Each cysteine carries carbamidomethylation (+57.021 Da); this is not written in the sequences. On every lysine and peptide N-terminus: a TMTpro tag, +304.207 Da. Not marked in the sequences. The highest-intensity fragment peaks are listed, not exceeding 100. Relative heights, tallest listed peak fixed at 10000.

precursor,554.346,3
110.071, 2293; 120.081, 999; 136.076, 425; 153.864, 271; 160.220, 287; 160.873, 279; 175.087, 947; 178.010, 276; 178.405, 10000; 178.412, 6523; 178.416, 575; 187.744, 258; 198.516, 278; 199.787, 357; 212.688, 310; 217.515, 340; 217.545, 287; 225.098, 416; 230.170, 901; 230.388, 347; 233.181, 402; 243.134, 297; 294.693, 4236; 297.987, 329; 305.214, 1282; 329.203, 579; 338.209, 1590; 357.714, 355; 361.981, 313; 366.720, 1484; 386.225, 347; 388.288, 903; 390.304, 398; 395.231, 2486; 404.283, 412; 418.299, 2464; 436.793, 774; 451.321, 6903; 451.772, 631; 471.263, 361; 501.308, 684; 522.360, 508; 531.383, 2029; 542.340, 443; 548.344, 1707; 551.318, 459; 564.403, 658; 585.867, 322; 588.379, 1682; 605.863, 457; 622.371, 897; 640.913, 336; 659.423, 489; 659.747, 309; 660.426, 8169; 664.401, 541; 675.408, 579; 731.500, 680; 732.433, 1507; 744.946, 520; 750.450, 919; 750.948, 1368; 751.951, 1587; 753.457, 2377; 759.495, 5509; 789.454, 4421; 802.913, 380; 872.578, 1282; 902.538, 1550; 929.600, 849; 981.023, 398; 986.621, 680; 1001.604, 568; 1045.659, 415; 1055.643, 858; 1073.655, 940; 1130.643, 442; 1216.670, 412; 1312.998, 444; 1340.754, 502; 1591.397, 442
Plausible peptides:
#1 LLEVLGGSHK (0.99)
Mods: only the fixed ones
Intensity explained: 60%
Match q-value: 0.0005
Precursor neutral mass: 1660.016 Da
Specificity: one end was not made by the enzyme
Stretches of unproven order: none
Fragment ions: 451.32 = y1 +K | 588.38 = y2 +H | 294.69 = y2++ | 675.41 = y3 +S | 338.21 = y3++ | 732.43 = y4 +G | 366.72 = y4++ | 789.45 = y5 +G | 395.23 = y5++ | 902.54 = y6 +L | 451.77 = y6++ | 1001.60 = y7 +V | 501.31 = y7++ | 1130.64 = y8 +E | 622.37 = y9++ +L | 418.30 = b1 +L | 531.38 = b2 +L | 660.43 = b3 +E | 759.50 = b4 +V | 872.58 = b5 +L | 929.60 = b6 +G | 986.62 = b7 +G | 1073.66 = b8 +S | 605.86 = b9++ +H | 329.20 = y3-H2O++ | 357.71 = y4-H2O++ | 386.23 = y5-H2O++ | 1055.64 = b8-H2O | 390.30 = a1 | 731.50 = a4 | 1045.66 = a8 | 548.34 = p-H2O+++ | 225.10 = int. SH | 243.13 = int. LE | 110.07 = imm. H | 305.21 = tag ion

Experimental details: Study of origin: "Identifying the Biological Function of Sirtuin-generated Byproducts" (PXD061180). The biological source of the sample is Homo sapiens. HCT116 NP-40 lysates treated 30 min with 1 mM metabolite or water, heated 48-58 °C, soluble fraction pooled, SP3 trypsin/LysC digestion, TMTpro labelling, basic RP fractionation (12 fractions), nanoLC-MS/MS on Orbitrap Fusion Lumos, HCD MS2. Conditions of this sample: strain: HCT116; material: cell lysate; extract: soluble fraction after 48-58 °C heat gradient; multiplexed treatments: water control, O-acetyl-ADP-ribose, ADP-ribose, nicotinamide, NAD, AMP (1 mM each). The digestion used trypsin. These are HCD spectra acquired on Orbitrap Fusion Lumos.